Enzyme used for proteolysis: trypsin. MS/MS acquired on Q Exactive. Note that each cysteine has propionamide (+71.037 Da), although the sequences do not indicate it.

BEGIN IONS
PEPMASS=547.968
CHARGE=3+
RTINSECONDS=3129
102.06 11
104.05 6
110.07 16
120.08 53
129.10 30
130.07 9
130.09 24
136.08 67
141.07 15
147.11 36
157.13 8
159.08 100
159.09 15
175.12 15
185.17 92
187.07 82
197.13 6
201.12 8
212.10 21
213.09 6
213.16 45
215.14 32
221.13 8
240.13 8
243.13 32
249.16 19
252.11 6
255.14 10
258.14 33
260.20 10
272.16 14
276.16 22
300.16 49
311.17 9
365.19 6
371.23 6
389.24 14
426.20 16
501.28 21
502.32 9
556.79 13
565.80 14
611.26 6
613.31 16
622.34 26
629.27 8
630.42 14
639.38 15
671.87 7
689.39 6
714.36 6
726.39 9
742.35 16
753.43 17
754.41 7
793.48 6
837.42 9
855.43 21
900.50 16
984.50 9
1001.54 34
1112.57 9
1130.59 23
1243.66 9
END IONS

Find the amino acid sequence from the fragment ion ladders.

The uncharged mass of the precursor at m/z 547.968 (3+) is 1640.882 Da.

With water plus a proton (19.018) as the starting point, the y ladder from the C-terminus reads:
y1 147.11: +128.09 = K
y2 276.16: +129.05 = E
y3 389.24: +113.08 = L/I
y4 502.32: +113.08 = L/I
y5 639.38: +137.06 = H
y6 753.43: +114.05 = N
y7 900.50: +147.07 = F
y8 1001.54: +101.04 = T
y9 1130.59: +129.05 = E
y10 1243.66: +113.07 = L/I
Between the last y ion and the whole peptide (MH+): 398.23 = an open gap

b series, N-terminal residue first, counted from a proton (1.007):
b? 187.07: +186.06 = possibly W, or A + D, or E + G (order not shown)
b? 300.16: +113.09 = L/I

From b 300.16, y 1243.66 and the neutral mass: 99.08 = V

Partial sequence: <gap 186.06>LVLETFNHLLEK. L stands for leucine or isoleucine, which have the same mass.

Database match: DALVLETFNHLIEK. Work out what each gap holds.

186.06: DA, 186.064 by calculation
Whole peptide: calculated 1640.877 Da, measured 1640.882.

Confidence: confident, 99%
Marked peaks: y1 147.11 | y2 276.16 | y3 389.24 | y4 502.32 | y5 639.38 | y6 753.43 | y7 900.50 | y8 1001.54 | y8^2 501.28 | y9 1130.59 | y9^2 565.80 | y10 1243.66 | y10^2 622.34 | y11^2 671.87 | b2 187.07 | b3 300.16 | y1-H2O 129.10 | y1-NH3 130.09 | y2-H2O 258.14 | y3-H2O 371.23 | y9-H2O 1112.57 | y9-H2O^2 556.79 | a2 159.08 | a3 272.16 | internal-LV-CO 185.17 | internal-LV 213.16 | internal-LE-CO 215.14 | internal-LE 243.13 | internal-NH 252.11 | internal-NHL 365.19 | immonium E 102.06 | immonium H 110.07 | immonium F 120.08